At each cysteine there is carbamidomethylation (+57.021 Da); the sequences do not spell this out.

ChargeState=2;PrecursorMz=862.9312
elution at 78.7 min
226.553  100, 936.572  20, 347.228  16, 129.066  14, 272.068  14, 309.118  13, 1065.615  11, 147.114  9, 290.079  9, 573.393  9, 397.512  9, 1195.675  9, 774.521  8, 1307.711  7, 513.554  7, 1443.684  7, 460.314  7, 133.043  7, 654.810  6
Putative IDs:
- ECQNQEYSLLLSIK, probability 99%
Modifications: only the fixed ones; Chemical formula: C74H121N19O26S; Theoretical neutral mass: 1723.8451 Da; Matched intensity: 39%; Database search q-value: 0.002; From protein: Keratin, type I cytoskeletal 9 (KRT9, P35527); Position in protein: 431-444; Observed mass: 1723.848 Da; Residues whose order the peaks leave open: E1-C2, N4-Q5, Y7-L9, S12-I13
What each peak is:
147.114  y1
347.228  y3
460.314  y4
573.393  y5
936.572  y8
1065.615  y9
1307.711  y11
290.079  b2
272.068  b2-18
133.043  C(cam) immonium

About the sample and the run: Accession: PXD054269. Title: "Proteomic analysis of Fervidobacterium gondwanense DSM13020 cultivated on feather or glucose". The sample material stems from Fervidobacterium gondwanense DSM 13020. Recorded for this sample: strain: DSM 13020; genome: CP126501. For digestion, trypsin was used. The experiment used Orbitrap Exploris 480 as its mass spectrometer.